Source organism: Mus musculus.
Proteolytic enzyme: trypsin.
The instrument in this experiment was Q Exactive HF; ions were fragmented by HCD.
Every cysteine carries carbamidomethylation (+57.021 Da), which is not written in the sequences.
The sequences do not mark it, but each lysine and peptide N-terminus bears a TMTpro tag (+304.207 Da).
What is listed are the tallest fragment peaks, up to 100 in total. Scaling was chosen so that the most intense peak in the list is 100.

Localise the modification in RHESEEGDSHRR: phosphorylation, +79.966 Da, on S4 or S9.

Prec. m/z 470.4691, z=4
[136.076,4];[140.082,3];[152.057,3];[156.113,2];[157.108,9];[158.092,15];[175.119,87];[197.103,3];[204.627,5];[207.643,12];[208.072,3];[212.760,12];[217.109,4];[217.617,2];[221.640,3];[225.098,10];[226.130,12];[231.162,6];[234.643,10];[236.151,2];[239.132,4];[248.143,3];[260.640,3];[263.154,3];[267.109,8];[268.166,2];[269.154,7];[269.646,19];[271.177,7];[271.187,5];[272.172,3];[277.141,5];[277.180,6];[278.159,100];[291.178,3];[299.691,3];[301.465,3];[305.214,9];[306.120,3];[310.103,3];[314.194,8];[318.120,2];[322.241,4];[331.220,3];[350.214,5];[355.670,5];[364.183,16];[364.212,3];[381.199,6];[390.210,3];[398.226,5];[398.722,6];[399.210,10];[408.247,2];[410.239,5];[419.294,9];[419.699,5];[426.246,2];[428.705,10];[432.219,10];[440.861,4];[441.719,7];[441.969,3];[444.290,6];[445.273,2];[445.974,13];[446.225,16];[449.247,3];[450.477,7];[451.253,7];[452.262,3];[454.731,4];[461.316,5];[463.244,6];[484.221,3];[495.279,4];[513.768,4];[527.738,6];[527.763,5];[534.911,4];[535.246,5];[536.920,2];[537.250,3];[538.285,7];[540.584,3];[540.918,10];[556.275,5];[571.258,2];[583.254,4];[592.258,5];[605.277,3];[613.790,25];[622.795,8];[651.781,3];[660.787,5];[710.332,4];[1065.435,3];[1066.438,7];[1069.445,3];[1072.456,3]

Agreement with y4(2+) at 278.159, y6(2+) at 364.183 and y7(2+) at 428.705 is found for S4 but not for S9. The modification lies on S4, hence RHES(ph)EEGDSHRR.

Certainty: firm, 99%
Fragment annotation:
157.108: y1-H2O
158.092: y1-NH3
175.119: y1
197.103: int SH-CO
225.098: int SH
226.130: y3-NH3(2+)
231.162: b1(2+)
234.643: y3(2+)
267.109: int HE
269.154: y4-H2O(2+)
269.646: y4-NH3(2+)
278.159: y4(2+)
291.178: b2-NH3(2+)
299.691: b2(2+)
305.214: tag ion
314.194: y2-NH3
331.220: y2
355.670: y6-NH3(2+)
364.183: y6(2+)
364.212: b3(2+)
381.199: int SHR
398.722: b4-H3PO4(2+)
419.699: y7-H2O(2+)
428.705: y7(2+)
445.974: p-H3PO4(4+)
446.225: p-H3PO4(4+) isotope
451.253: y3-NH3
461.316: b1
463.244: b5-H3PO4(2+)
484.221: y8-H2O(2+)
527.738: y9-H3PO4(2+)
527.763: b6-H3PO4(2+)
538.285: y4-NH3
556.275: b7-H3PO4(2+)
592.258: y10-H3PO4(2+)
613.790: b8-H3PO4(2+)
660.787: y11-H3PO4(2+)
710.332: y6-NH3